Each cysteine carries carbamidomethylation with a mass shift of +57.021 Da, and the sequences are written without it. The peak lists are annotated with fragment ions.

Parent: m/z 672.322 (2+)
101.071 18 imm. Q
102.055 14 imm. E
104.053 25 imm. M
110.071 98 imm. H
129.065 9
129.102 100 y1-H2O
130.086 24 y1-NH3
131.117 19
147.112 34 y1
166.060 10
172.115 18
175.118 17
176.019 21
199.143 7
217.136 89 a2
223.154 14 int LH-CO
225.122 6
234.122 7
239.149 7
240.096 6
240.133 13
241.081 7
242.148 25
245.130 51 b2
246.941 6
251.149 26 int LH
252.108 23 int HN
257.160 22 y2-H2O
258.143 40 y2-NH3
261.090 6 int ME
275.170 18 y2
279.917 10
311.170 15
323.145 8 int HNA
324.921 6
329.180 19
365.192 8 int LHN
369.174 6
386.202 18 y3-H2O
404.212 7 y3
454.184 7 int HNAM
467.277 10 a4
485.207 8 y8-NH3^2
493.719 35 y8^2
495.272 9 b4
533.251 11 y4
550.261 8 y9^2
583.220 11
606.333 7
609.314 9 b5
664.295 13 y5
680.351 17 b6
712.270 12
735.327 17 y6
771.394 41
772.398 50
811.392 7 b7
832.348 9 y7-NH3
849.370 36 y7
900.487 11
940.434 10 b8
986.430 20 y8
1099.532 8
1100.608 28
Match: MLLHNAMEEQK (confidence 99%)
Mods: none | Chemical formula: C56H94N16O18S2 | Theoretical neutral mass: 1342.6373 Da | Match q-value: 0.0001 | Protein: Uncharacterized protein (NITMOv2_4613, A0A0K2GJ68) | Species: Nitrospira moscoviensis | Observed mass: 1342.629 Da | Residues the ladder does not order: M1-L2

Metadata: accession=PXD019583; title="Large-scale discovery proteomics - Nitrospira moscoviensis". Source organism: Nitrospira moscoviensis. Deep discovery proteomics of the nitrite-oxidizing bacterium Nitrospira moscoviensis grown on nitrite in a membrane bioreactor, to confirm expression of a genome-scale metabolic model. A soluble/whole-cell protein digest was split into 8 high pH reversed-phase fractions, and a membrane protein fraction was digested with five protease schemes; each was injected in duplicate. The sample: run type: fraction series; strain: M-1; genome: NZ_CP011801.1; material: cells; medium: NOB mineral salts medium with nitrite; setting: membrane bioreactor, steady state; extract: soluble protein fraction, high pH reversed-phase fractionated; fraction: high pH fraction 4. Protein cleavage by trypsin. Acquired on Q Exactive.